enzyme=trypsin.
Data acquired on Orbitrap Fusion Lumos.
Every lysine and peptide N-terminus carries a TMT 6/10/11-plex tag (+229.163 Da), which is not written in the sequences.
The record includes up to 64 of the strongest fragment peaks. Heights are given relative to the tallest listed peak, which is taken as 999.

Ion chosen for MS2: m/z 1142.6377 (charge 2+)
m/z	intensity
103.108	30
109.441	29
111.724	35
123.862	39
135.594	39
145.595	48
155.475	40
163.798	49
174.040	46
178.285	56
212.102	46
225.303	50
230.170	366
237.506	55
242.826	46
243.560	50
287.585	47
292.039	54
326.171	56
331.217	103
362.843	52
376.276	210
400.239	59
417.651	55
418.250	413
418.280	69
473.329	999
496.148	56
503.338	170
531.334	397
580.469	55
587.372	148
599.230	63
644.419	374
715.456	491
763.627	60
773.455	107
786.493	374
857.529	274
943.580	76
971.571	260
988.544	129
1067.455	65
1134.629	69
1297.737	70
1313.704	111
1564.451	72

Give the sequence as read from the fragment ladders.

Precursor at m/z 1142.6377 and 2+, hence neutral mass 2283.261 Da.

y series, read from the C-terminus, beginning at water plus a proton (19.018):
y1 376.276: +357.258 = K(+229.16)
y2 473.329: +97.053 = P
y3 587.372: +114.043 = N
y4 773.455: +186.083 = W
y6 988.544: +215.089 = a gap that fits N + T, or Q + S (order open)
y? 1313.704: +325.160 = an unresolved gap
Last y ion to whole peptide (MH+): 970.56 = an unresolved gap

b series, reading in from the N-terminus, initial value a proton (1.007):
b1 331.217: +330.210 = T with the terminal +229.16
b2 418.250: +87.033 = S
b3 531.334: +113.084 = L/I
b4 644.419: +113.085 = L/I
b5 715.456: +71.037 = A
b6 786.493: +71.037 = A
b7 857.529: +71.036 = A
b8 971.571: +114.042 = N

These singly charged ions give only part of the sequence: TSLLAAAN[gap 325.160][gap 215.089]WNPK. L stands for leucine or isoleucine, which have the same mass.

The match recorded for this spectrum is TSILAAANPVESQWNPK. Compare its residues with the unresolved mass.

PVE accounts for the 325.160 gap (calc. 325.164).
SQ accounts for the 215.089 gap (calc. 215.091).
Peptide mass: 2283.263 Da (calculated).

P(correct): 0.99
Fragment matches:
473.329  y2
715.456  b5
418.250  b2
531.334  b3
786.493  b6
644.419  b4
230.170  intact tag
857.529  b7
971.571  b8
376.276  y1
503.338  a3
587.372  y3
988.544  y6
1313.704  y9
773.455  y4
331.217  b1
943.580  a8
400.239  b2-H2O
326.171  internal PVE
212.102  internal NP